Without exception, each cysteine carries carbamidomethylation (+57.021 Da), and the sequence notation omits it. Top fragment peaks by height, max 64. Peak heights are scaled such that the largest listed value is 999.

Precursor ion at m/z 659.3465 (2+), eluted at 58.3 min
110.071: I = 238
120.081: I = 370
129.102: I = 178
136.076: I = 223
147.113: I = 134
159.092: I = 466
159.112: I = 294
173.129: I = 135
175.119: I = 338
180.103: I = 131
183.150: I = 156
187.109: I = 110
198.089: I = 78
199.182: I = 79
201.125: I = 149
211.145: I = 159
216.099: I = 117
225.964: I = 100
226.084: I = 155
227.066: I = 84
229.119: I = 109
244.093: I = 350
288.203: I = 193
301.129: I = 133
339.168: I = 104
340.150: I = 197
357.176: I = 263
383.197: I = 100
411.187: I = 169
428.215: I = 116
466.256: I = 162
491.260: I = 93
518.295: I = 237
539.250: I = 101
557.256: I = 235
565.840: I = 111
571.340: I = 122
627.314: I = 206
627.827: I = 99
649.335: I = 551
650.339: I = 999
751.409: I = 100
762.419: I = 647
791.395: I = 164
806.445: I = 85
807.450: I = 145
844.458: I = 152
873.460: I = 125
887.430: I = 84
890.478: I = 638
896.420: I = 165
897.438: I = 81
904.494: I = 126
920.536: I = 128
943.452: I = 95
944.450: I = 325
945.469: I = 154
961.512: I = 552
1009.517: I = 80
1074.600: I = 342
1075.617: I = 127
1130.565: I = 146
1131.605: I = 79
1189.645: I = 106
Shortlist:
1. QDLAQLMTEIR	0.99
Modifications: none; Monoisotopic mass: 1316.6758 Da; Error: +2.0 ppm; Cleavages seen: 8 of 10; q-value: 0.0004; Specificity: one end was not made by the enzyme; Order taken from the database: Q1-D2, T8-E9
What each peak is: 175.119 y1, 288.203 y2, 518.295 y4, 649.335 y5, 762.419 y6, 890.478 y7, 961.512 y8, 1074.600 y9, 244.093 b2, 357.176 b3, 428.215 b4, 873.460 y7-17, 226.084 b2-18, 227.066 b2-17, 339.168 b3-18, 340.150 b3-17, 411.187 b4-17, 539.250 b5-17, 216.099 a2, 650.339 p-18^2, 201.125 DL-28 internal, 229.119 DL internal

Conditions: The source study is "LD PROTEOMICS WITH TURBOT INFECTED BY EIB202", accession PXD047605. In terms of species, the sample is from Scophthalmus maximus. Sample conditions: material: liver lipid droplets; time: 48 hours post-injection; treatment: PBS injection (control). Enzyme used for proteolysis: trypsin. Setup: Q Exactive HF, HCD.